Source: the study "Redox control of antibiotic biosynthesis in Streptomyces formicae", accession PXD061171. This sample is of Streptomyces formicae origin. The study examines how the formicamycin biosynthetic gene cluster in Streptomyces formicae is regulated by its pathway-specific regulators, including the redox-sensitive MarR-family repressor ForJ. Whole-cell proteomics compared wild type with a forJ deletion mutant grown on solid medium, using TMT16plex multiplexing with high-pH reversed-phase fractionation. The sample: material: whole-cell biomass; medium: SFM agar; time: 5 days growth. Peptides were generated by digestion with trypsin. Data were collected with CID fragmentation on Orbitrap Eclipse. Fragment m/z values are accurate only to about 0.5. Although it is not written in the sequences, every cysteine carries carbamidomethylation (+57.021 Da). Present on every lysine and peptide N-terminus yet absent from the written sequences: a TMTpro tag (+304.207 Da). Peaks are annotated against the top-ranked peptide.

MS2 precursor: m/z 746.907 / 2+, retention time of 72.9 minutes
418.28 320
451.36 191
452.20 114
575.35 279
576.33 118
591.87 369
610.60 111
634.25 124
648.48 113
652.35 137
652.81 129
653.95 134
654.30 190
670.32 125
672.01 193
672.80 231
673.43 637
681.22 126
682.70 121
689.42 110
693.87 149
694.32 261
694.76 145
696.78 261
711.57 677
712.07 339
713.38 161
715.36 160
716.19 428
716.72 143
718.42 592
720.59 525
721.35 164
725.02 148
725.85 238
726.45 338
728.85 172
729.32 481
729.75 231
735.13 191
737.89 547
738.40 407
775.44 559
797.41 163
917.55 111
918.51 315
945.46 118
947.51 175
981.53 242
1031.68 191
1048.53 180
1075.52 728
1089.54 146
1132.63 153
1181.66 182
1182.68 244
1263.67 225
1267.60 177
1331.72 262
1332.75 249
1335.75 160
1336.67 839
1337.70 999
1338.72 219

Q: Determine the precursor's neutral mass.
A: Mass (neutral) 1491.799 Da, computed as (m/z − 1.00728) × 2.

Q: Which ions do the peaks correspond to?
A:
- y10, 1075.52
- b5, 718.42
- y6, 775.44
- parent-H2O 2+, 737.89
- b1, 418.28
- b7, 918.51
- y4, 575.35
- b8, 1031.68
- y8, 947.51
- b9, 1132.63
- y4 13C, 576.33

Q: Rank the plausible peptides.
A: IGAGDAELTWR
P(correct): 99%
Also possible: n/a

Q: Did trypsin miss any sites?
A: Zero.